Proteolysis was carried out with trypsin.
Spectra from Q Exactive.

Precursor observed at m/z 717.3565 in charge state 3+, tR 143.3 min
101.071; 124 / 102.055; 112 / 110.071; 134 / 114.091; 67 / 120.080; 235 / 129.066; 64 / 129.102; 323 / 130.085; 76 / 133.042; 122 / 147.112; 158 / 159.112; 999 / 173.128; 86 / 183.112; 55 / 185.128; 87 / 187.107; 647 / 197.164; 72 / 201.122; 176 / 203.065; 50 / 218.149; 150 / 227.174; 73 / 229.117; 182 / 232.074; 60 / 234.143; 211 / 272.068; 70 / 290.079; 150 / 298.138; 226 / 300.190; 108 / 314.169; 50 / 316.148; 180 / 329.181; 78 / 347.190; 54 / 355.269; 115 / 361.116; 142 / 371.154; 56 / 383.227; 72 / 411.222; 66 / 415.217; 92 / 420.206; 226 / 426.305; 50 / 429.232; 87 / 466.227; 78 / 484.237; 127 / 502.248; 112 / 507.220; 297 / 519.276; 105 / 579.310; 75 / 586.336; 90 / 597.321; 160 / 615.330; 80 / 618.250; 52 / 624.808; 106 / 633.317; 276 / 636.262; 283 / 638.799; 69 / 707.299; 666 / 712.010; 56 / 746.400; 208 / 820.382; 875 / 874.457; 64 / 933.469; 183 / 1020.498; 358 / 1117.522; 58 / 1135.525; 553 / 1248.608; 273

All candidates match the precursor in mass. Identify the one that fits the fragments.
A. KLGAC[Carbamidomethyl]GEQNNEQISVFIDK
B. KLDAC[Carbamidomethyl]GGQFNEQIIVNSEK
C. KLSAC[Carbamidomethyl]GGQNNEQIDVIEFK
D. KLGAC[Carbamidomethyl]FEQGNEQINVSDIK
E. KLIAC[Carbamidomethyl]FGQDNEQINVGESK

(E)
The number of matched b and y ions is 1 for A, 1 for B, 1 for C, 1 for D and 11 for E.

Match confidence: 99%
What each peak is:
mz,ion
147.112,y1
234.143,y2
420.206,y4
519.276,y5
633.317,y6
746.400,y7
874.457,y8
355.269,b3
426.305,b4
586.336,b5
638.799,b11++
129.102,y1-H2O
130.085,y1-NH3
101.071,imm(Q)
102.055,imm(E)
120.080,imm(F)
133.042,imm(C(cam))
Probably co-isolated: SVIDSILAEC[Carbamidomethyl]EAK [z=2] - b2 187.107, y2 218.149, b3 300.190, y3 347.190, b4 415.217, b5 502.248, y4 507.220, b6 615.330, y5 636.262, y6 707.299, y7 820.382, y8 933.469, y9 1020.498, y10 1135.525, y11 1248.608